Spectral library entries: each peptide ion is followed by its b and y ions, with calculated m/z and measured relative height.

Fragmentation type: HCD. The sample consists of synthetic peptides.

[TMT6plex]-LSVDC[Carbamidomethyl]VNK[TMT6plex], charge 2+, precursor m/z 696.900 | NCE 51
- 343.254 : 100 [b1]
- 376.276 : 37 [y1]
- 430.286 : 86 [b2]
- 490.319 : 18 [y2]
- 529.355 : 12 [b3]
- 589.387 : 5 [y3]
- 644.382 : 87 [b4]
- 749.418 : 3 [y4]
- 804.412 : 12 [b5]

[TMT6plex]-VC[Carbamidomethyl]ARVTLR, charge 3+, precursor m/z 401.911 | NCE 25
- 175.119 : 100 [y1]
- 358.707 : 50 [b4 2+]
- 389.251 : 50 [y3]
- 458.765 : 50 [b6 2+]
- 488.319 : 50 [y4]
- 489.269 : 25 [b2]
- 515.307 : 100 [b7 2+]

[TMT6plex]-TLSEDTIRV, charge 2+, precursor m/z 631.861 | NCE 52
- 118.086 : 2 [y1]
- 274.187 : 21 [y2]
- 302.177 : 6 [y5 2+]
- 331.218 : 100 [b1]
- 387.271 : 10 [y3]
- 444.302 : 61 [b2]
- 488.319 : 35 [y4]
- 531.334 : 39 [b3]
- 603.346 : 5 [y5]
- 660.377 : 26 [b4]
- 732.389 : 2 [y6]
- 775.404 : 73 [b5]
- 819.421 : 2 [y7]
- 876.451 : 5 [b6]
- 932.505 : 1 [y8]

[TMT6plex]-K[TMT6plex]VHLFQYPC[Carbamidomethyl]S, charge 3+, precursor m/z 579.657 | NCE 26
- 106.050 : 2 [y1]
- 266.081 : 7 [y2]
- 363.133 : 46 [y3]
- 412.281 : 6 [b3 2+]
- 468.823 : 8 [b4 2+]
- 526.197 : 5 [y4]
- 542.358 : 16 [b5 2+]
- 606.387 : 78 [b6 2+]
- 687.919 : 100 [b7 2+]
- 816.460 : 2 [b9 2+]

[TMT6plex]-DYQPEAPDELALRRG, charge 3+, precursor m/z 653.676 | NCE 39
- 232.140 : 10 [y2]
- 251.166 : 1 [y4 2+]
- 286.685 : 2 [y5 2+]
- 343.227 : 20 [y6 2+]
- 345.197 : 43 [b1]
- 388.242 : 2 [y3]
- 407.748 : 54 [y7 2+]
- 465.262 : 2 [y8 2+]
- 501.326 : 2 [y4]
- 508.260 : 43 [b2]
- 513.788 : 16 [y9 2+]
- 549.307 : 23 [y10 2+]
- 572.363 : 4 [y5]
- 613.828 : 1 [y11 2+]
- 636.319 : 100 [b3]
- 662.354 : 14 [y12 2+]
- 685.447 : 5 [y6]
- 726.384 : 1 [y13 2+]
- 733.372 : 3 [b4]
- 807.915 : 8 [y14 2+]
- 814.489 : 8 [y7]
- 862.414 : 18 [b5]
- 864.444 : 2 [b13 2+]
- 929.516 : 2 [y8]
- 933.452 : 6 [b6]
- 1026.569 : 6 [y9]
- 1097.606 : 2 [y10]
- 1145.531 : 2 [b8]
- 1323.702 : 3 [y12]

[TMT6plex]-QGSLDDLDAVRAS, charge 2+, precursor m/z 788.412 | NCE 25
- 177.087 : 3 [y2]
- 333.188 : 6 [y3]
- 358.229 : 22 [b1]
- 415.250 : 4 [b2]
- 432.257 : 3 [y4]
- 502.282 : 5 [b3]
- 503.294 : 100 [y5]
- 615.366 : 6 [b4]
- 700.373 : 45 [b11 2+]
- 730.393 : 48 [b5]
- 731.405 : 85 [y7]
- 735.891 : 39 [b12 2+]
- 845.420 : 72 [b6]
- 846.432 : 58 [y8]
- 958.504 : 4 [b7]
- 961.458 : 4 [y9]
- 1073.531 : 59 [b8]
- 1074.543 : 20 [y10]
- 1144.568 : 5 [b9]
- 1218.596 : 11 [y12]
- 1243.637 : 4 [b10]

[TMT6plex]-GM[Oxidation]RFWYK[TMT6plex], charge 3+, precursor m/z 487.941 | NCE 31
- 270.173 : 9 [y2 2+]
- 287.192 : 3 [b1]
- 295.668 : 21 [b3 2+]
- 363.213 : 5 [y3 2+]
- 369.202 : 4 [b4 2+]
- 376.276 : 78 [y1]
- 434.227 : 4 [b2]
- 436.747 : 1 [y4 2+]
- 462.242 : 4 [b5 2+]
- 514.798 : 27 [y5 2+]
- 539.339 : 100 [y2]
- 725.418 : 34 [y3]
- 872.487 : 22 [y4]

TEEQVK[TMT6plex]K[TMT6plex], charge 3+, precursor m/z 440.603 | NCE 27
- 231.098 : 22 [b2]
- 360.140 : 4 [b3]
- 367.270 : 46 [y2 2+]
- 376.276 : 16 [y1]
- 416.805 : 36 [y3 2+]
- 480.834 : 40 [y4 2+]
- 545.355 : 100 [y5 2+]
- 609.877 : 12 [y6 2+]

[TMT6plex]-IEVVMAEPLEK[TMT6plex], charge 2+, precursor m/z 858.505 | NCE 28
- 343.254 : 37 [b1]
- 376.276 : 36 [y1]
- 472.297 : 40 [b2]
- 505.318 : 10 [y2]
- 571.365 : 45 [b3]
- 618.402 : 3 [y3]
- 670.434 : 48 [b4]
- 715.455 : 100 [y4]
- 801.474 : 39 [b5]
- 844.498 : 28 [y5]
- 872.511 : 34 [b6]
- 915.535 : 28 [y6]
- 1001.554 : 58 [b7]
- 1046.575 : 33 [y7]
- 1145.644 : 19 [y8]
- 1211.691 : 3 [b9]
- 1244.712 : 12 [y9]
- 1340.733 : 6 [b10]
- 1373.755 : 8 [y10]

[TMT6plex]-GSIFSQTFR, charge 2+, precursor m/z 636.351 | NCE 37
- 175.119 : 100 [y1]
- 287.192 : 21 [b1]
- 322.187 : 19 [y2]
- 374.224 : 42 [b2]
- 423.235 : 10 [y3]
- 487.308 : 92 [b3]
- 551.294 : 8 [y4]
- 634.376 : 90 [b4]
- 638.326 : 16 [y5]
- 721.408 : 58 [b5]
- 785.394 : 30 [y6]
- 849.467 : 54 [b6]
- 898.478 : 15 [y7]
- 950.514 : 33 [b7]
- 985.510 : 23 [y8]

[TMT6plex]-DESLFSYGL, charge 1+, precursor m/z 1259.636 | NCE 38
- 189.123 : 1 [y2]
- 345.197 : 44 [b1]
- 474.240 : 53 [b2]
- 561.272 : 100 [b3]
- 674.356 : 58 [b4]
- 821.424 : 31 [b5]
- 908.456 : 15 [b6]
- 1071.520 : 2 [b7]
- 1128.541 : 2 [b8]

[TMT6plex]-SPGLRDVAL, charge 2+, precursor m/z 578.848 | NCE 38
- 132.102 : 19 [y1]
- 203.139 : 23 [y2]
- 317.202 : 83 [b1]
- 370.734 : 24 [b5 2+]
- 414.255 : 1 [b2]
- 420.751 : 4 [y8 2+]
- 428.248 : 100 [b6 2+]
- 471.276 : 28 [b3]
- 477.782 : 15 [b7 2+]
- 513.301 : 31 [b8 2+]
- 573.336 : 4 [y5]
- 584.361 : 41 [b4]
- 686.420 : 2 [y6]
- 740.462 : 1 [b5]
- 743.441 : 8 [y7]
- 840.494 : 66 [y8]

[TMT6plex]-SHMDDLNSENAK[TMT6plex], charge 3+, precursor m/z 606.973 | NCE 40
- 227.634 : 10 [b2 2+]
- 293.154 : 6 [b3 2+]
- 317.202 : 13 [b1]
- 350.668 : 38 [b4 2+]
- 376.276 : 55 [y1]
- 408.181 : 100 [b5 2+]
- 447.313 : 33 [y2]
- 454.261 : 50 [b2]
- 521.745 : 6 [b7 2+]
- 561.356 : 32 [y3]
- 585.302 : 8 [b3]
- 690.398 : 10 [y4]
- 700.329 : 13 [b4]
- 777.430 : 15 [y5]
- 815.356 : 46 [b5]
- 891.473 : 9 [y6]
- 928.440 : 8 [b6]

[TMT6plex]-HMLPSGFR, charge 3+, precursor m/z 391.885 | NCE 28
- 175.119 : 6 [y1]
- 184.118 : 3 [b1 2+]
- 249.638 : 12 [b2 2+]
- 282.150 : 39 [y5 2+]
- 306.180 : 3 [b3 2+]
- 367.229 : 81 [b1]
- 379.209 : 9 [y3]
- 466.241 : 38 [y4]
- 498.270 : 82 [b2]
- 500.268 : 3 [b7 2+]
- 563.294 : 100 [y5]
- 611.354 : 16 [b3]
- 676.378 : 3 [y6]